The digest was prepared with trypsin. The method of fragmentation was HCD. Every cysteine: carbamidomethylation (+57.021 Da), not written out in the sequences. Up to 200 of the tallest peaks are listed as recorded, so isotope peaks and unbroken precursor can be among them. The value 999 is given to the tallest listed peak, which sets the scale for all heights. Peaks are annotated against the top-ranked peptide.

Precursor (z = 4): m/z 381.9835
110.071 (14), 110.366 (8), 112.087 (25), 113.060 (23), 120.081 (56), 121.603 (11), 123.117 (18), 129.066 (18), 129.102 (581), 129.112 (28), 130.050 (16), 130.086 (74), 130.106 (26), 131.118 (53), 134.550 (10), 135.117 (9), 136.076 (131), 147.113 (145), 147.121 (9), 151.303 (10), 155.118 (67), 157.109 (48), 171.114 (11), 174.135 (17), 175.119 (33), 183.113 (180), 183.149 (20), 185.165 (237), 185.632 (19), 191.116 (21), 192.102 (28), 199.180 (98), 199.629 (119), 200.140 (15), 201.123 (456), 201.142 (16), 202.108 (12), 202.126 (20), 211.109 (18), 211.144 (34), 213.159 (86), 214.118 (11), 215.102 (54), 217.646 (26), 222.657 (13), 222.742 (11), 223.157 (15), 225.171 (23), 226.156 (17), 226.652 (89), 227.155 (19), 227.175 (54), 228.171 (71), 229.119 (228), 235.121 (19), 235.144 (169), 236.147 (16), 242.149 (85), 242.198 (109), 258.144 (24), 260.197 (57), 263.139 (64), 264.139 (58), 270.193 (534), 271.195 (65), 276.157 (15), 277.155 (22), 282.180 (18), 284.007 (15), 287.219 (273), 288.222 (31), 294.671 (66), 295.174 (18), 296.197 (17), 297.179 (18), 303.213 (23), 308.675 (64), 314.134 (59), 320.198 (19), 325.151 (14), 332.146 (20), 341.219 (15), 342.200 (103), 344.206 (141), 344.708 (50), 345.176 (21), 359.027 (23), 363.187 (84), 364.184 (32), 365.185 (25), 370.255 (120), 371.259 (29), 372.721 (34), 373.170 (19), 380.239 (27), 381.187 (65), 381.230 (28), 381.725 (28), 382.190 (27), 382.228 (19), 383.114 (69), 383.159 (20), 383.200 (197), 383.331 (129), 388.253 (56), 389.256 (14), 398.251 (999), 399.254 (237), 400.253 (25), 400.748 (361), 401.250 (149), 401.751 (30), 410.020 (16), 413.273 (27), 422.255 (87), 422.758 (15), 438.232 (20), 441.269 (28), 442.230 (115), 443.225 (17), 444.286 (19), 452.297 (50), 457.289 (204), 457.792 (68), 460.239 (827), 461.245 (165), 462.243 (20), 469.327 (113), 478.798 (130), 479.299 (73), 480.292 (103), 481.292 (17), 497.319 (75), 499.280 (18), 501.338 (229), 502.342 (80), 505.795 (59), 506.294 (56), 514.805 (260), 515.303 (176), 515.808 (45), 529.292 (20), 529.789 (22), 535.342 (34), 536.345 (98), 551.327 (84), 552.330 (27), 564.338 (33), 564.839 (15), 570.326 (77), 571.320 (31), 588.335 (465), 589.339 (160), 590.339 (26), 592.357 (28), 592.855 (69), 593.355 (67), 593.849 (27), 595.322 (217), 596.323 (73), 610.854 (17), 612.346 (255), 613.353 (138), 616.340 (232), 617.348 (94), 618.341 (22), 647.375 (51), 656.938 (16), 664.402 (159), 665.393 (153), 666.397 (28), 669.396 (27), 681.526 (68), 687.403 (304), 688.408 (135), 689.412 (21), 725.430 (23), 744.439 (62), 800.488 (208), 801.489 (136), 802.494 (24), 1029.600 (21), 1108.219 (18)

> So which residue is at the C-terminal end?
K, lysine.

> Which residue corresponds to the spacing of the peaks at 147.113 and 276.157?
For a gap of 129.044, the match is glutamate (E), with residue mass 129.043.

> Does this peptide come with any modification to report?
Yes. Modification entry: deamidation on N5.

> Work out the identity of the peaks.
398.251 (b3), 460.239 (y4), 129.102 (y1-H2O), 270.193 (b2), 588.335 (y5), 201.123 (int(N(deam)L-CO)), 400.748 (y7²⁺), 687.403 (y6), 514.805 (y9²⁺), 612.346 (b5), 399.254 (b3 M+1), 185.165 (int(LV-CO)), 229.119 (int(N(deam)L)), 595.322 (b5-NH3), 800.488 (y7), 457.289 (y8²⁺), 515.303 (y9²⁺ M+1), 461.245 (y4 M+1), 589.339 (y5 M+1), 401.250 (y7²⁺ M+1), 147.113 (y1), 344.206 (y6²⁺), 613.353 (b5 M+1), 801.489 (y7 M+1), 688.408 (y6 M+1), 370.255 (a3), 199.629 (b3²⁺), 442.230 (y4-H2O), 469.327 (a4), 242.198 (a2), 342.200 (int(N(deam)LL)), 480.292 (b4-NH3), 199.180 (int(LL-CO)), 213.159 (int(LV)), 242.149 (int(LQ)), 363.187 (y3), 570.326 (y5-H2O), 497.319 (b4), 130.086 (y1-NH3), 596.323 (b5-NH3 M+1), 228.171 (int(VK)), 457.792 (y8²⁺ M+1), 294.671 (y5²⁺), 271.195 (b2 M+1), 314.134 (int(PSE)), 505.795 (y9-H2O²⁺), 506.294 (y9-H2O²⁺ M+1), 227.175 (int(LL)), 215.102 (int(VN(deam))), 344.708 (y6²⁺ M+1), 515.808 (y9²⁺ M+2), 564.338 (y10²⁺), 401.751 (y7²⁺ M+2), 371.259 (a3 M+1), 129.112 (a1), 441.269 (int(VN(deam)LL)), 380.239 (b3-H2O), 669.396 (y6-H2O), 590.339 (y5 M+2), 400.253 (b3 M+2), 112.087 (R-NH3 immonium), 802.494 (y7 M+2), 258.144 (y2-H2O), 725.430 (b6), 689.412 (y6 M+2), 345.176 (y3-H2O), 191.116 (b3-NH3²⁺), 202.126 (int(N(deam)L-CO) M+1), 295.174 (y5²⁺ M+1), 481.292 (b4-NH3 M+1), 226.156 (int(KP)), 276.157 (y2), 341.219 (int(LQV)), 564.839 (y10²⁺ M+1)

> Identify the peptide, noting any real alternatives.
RLQVN(deam)LLVKPSEK (0.99)

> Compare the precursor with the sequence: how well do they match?
The theoretical value, m/z 381.9832, yields a relative error of +0.9 ppm.

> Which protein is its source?
Platelet glycoprotein 4 (CD36, P16671), residues 386 to 398.

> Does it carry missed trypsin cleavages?
Yes: after R1 (1 in all).

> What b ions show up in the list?
b2, b3, b4, b5 and b6.